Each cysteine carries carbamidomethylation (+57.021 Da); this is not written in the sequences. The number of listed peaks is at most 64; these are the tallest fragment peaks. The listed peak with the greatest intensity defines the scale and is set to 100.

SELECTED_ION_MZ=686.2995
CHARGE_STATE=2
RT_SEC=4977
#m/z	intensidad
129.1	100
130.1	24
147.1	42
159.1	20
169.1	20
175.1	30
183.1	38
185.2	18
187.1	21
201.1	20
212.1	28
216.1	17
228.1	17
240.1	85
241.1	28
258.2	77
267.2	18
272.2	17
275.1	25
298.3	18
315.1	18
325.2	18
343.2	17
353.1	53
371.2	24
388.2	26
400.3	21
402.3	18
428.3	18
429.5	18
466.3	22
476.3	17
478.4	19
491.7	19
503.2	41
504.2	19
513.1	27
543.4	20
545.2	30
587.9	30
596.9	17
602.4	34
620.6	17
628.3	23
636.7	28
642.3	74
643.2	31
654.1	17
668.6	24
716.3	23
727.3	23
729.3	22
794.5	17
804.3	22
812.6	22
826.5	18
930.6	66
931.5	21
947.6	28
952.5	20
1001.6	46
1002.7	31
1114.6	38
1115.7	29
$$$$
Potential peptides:
#1 ASVS[Phospho]AM[Oxidation]SPPLCR, 0.65
#2 ASVSAM[Oxidation]S[Phospho]PPLCR, 0.35
Protein: Vacuolar basic amino acid transporter VSB1 (VSB1, P53273)
Species: Saccharomyces cerevisiae
Peak identities (best match): b_2 at 159.1, y_1 at 175.1, b_3-H2O at 240.1, b_3 at 258.2, y_4 or b_6-H3PO4 at 545.2, y_5 at 642.3, b_8-H3PO4 or y_6 at 729.3, b_9-H3PO4 at 826.5, y_8 at 947.6, y_9 at 1114.6, y_9 13C at 1115.7

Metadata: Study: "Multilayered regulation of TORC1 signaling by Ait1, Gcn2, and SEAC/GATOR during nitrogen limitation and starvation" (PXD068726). The sample derives from Saccharomyces cerevisiae. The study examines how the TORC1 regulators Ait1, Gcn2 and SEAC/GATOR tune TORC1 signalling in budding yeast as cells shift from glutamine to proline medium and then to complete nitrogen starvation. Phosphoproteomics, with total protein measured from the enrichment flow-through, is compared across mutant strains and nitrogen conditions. Cleavage enzyme: trypsin. The measurements were made on Orbitrap Fusion Lumos. Fragment tolerance: 0.5 m/z.